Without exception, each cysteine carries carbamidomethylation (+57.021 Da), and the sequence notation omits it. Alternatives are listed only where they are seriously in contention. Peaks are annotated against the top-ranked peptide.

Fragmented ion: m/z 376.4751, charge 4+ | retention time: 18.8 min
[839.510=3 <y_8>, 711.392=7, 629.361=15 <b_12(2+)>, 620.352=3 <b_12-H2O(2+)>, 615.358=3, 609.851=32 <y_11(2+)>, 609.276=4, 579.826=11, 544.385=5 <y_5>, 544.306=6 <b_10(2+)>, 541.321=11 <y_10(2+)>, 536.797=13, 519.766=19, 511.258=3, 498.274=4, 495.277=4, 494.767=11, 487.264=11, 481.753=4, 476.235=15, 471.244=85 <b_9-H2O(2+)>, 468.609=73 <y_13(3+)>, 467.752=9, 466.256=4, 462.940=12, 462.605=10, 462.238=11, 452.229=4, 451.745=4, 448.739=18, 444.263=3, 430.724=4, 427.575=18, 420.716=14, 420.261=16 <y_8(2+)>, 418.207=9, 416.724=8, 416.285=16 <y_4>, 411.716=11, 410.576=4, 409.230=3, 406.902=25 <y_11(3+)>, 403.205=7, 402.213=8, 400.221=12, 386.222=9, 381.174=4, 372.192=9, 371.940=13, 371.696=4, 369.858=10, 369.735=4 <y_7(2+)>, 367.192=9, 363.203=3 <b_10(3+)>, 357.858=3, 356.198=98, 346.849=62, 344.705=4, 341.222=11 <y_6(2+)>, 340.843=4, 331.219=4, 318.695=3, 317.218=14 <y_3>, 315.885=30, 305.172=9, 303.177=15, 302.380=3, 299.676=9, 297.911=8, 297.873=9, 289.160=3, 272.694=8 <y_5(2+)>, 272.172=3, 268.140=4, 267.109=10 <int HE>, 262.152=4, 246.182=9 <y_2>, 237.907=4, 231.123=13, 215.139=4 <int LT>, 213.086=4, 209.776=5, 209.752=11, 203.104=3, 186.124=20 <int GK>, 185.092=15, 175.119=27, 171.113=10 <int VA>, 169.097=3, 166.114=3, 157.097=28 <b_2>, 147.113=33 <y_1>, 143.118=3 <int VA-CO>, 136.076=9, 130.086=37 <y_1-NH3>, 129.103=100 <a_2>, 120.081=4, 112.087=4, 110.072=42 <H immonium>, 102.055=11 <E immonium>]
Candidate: VGKHELTGHKVAVK
ID confidence: very strong, 99%
Formula: C67H115N21O18; Monoisotopic mass: 1501.8729 Da; Explained intensity: 47%; Backbone bonds with an ion: 12 of 13; From protein: 5'-AMP-activated protein kinase catalytic subunit alpha-1 (PRKAA1, Q13131); Residues whose order the peaks leave open: E5-L6

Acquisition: Species: Homo sapiens. Experimental condition: material: cultured breast cancer cells. Protease: trypsin. Fragmentation technique: HCD.